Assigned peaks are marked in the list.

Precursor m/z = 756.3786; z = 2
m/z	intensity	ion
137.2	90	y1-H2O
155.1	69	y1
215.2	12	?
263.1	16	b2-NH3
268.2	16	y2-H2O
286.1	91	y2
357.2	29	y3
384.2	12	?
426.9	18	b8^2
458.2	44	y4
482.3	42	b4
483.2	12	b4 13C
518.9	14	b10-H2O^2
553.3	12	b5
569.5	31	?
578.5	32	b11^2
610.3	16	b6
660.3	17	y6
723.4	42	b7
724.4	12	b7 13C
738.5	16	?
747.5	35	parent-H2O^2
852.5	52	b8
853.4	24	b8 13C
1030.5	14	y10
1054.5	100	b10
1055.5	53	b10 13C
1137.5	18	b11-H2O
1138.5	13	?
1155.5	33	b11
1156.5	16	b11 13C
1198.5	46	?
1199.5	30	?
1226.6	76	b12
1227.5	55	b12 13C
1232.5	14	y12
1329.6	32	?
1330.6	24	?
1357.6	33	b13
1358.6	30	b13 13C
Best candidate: LR(+10.01)SDAGLESDTAMK(+8.01) - firm
Modifications: a heavy SILAC label on R2 and a heavy SILAC label on K14
Calculated mass: 1510.7416 Da
Error: +0.7 ppm
From protein: Nucleolar RNA helicase 2 (DDX21, Q9NR30)
Residues: 5-18
Species: Homo sapiens
Observed mass: 1510.743 Da
Order not fixed by the main ion series: L1-R2, S3-D4, S9-D10

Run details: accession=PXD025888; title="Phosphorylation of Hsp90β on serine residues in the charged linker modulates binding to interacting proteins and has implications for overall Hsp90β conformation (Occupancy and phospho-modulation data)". The material is from Homo sapiens. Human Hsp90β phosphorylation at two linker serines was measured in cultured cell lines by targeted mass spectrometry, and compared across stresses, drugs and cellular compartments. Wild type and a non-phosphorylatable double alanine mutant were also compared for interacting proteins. The instrument in this experiment was Orbitrap Fusion. Expect fragment mass errors of up to 0.5 m/z.